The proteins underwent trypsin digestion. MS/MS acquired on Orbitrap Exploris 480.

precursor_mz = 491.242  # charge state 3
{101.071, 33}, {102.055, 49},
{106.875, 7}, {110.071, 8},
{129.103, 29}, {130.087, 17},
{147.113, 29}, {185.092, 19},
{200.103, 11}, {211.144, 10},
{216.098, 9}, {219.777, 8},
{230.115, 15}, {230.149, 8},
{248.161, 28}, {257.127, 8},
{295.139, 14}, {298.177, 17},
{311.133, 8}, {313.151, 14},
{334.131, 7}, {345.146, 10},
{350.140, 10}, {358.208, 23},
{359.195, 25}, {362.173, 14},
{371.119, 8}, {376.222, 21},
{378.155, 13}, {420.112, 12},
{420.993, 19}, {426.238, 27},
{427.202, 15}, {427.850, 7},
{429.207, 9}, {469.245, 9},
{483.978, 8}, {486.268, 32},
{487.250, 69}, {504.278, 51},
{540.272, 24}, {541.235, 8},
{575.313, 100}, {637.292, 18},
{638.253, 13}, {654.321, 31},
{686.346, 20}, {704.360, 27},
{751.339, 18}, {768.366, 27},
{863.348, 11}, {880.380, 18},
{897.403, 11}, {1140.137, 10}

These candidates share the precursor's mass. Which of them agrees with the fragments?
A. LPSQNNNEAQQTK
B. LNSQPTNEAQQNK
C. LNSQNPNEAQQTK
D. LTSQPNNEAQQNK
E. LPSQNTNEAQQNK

Answer: A
Matches among the b and y ions: 13 for A, 2 for B, 9 for C, 1 for D and 5 for E.

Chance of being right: 95%
Peak labels: Imm-Q 101.071, Imm-E 102.055, y1-H2O 129.103, y1-NH3 130.087, y1 147.113, int. PS 185.092, int. AQ 200.103, b2 211.144, int. SQ 216.098, int. QT 230.115, y2-H2O 230.149, y2 248.161, int. QQ 257.127, int. PSQ-H2O 295.139, b3 298.177, int. PSQ 313.151, y3-H2O 358.208, y3-NH3 359.195, y3 376.222, b4 426.238, y4-H2O 486.268, y4-NH3 487.250, y4 504.278, b5 540.272, int. PSQNN 541.235, y5 575.313, b6-NH3 637.292, b6 654.321, y6-H2O 686.346, y6 704.360, b7-NH3 751.339, b7 768.366, b8-NH3 880.380, b8 897.403